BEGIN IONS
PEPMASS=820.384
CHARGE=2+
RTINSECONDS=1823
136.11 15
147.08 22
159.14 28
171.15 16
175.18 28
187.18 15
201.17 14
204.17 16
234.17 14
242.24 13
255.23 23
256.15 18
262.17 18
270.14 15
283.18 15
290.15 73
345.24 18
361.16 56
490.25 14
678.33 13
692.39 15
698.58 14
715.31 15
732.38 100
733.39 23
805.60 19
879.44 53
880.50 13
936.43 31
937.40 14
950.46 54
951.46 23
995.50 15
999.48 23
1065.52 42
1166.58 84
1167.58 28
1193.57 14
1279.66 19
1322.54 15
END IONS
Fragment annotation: 175.18 (y1); 732.38 (y6); 879.44 (y7); 950.46 (y8); 1065.52 (y9); 1166.58 (y10); 1279.66 (y11); 290.15 (b3); 361.16 (b4); 490.25 (y4-NH3); 715.31 (y6-NH3); 262.17 (y2 or a3); 733.39 (y6 isotope); 880.50 (y7 isotope); 951.46 (y8 isotope); 1167.58 (y10 isotope)
Ranked matches:
- SCVAITDAFPQNMSR | 98%
Modified residues: none
Formula: C68H110N20O23S2
Calculated monoisotopic mass: 1638.7494 Da
Matched intensity: 61%
Cleavages seen: 8 of 14
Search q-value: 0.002
Order taken from the database: S1-V3, P10-S14

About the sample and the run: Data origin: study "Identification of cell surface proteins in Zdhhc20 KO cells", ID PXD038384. In terms of species, the sample is from Mus musculus. The sample: material: pancreatic cancer cells; genotype: wild type (parental); extract: cell surface biotinylation enrichment. The peptides result from digestion with trypsin. For these measurements the instrument was Orbitrap Fusion Lumos and fragmentation was done by HCD. Low-resolution MS/MS; allow 0.5 m/z on fragment masses.